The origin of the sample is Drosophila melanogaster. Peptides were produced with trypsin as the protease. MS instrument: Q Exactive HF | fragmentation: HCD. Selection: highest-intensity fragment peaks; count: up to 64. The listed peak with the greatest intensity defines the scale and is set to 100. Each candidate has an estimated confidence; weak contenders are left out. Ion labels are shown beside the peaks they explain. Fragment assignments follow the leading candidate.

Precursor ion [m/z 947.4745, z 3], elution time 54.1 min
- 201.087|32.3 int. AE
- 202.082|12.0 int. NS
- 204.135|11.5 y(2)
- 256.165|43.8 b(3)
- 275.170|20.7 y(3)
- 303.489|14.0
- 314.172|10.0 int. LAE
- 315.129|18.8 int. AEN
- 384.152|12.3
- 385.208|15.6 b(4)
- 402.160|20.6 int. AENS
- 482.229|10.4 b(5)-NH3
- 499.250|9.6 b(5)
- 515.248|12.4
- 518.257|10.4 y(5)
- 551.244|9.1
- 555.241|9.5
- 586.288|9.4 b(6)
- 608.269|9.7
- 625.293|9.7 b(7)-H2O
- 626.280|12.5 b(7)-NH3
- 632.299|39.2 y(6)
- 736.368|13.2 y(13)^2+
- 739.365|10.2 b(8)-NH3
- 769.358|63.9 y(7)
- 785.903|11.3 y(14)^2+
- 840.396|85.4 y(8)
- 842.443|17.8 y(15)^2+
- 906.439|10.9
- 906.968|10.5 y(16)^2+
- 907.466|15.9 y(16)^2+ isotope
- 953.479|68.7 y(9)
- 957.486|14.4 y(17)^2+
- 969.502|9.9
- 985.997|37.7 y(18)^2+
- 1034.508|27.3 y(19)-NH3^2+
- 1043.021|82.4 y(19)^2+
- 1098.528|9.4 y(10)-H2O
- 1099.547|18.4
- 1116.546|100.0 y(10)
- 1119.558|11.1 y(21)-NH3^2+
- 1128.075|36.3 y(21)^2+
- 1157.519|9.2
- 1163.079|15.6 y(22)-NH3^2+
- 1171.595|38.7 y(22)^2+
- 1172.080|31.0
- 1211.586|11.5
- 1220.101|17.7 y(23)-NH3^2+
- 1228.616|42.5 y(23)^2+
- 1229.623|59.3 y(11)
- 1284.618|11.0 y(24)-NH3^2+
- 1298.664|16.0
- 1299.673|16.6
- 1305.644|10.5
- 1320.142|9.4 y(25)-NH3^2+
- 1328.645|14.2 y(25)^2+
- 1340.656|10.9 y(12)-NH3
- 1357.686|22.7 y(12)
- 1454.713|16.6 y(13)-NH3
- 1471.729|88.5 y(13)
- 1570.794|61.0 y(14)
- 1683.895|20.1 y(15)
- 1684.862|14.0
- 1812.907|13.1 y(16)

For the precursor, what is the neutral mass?
2839.402 Da = 3 × (m/z − 1.00728).

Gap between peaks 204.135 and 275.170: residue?
The gap amounts to 71.035; the matching residue is alanine (A) at residue mass 71.037.

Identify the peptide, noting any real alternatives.
ALAENSGINGTEIVNQLYLAHNNEAGK (prob. 99%)

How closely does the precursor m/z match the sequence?
The theoretical value, m/z 947.4773, yields a relative error of -2.9 ppm.

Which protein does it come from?
T-complex protein 1 subunit theta (CCT8, Q7K3J0), residues 451 to 477.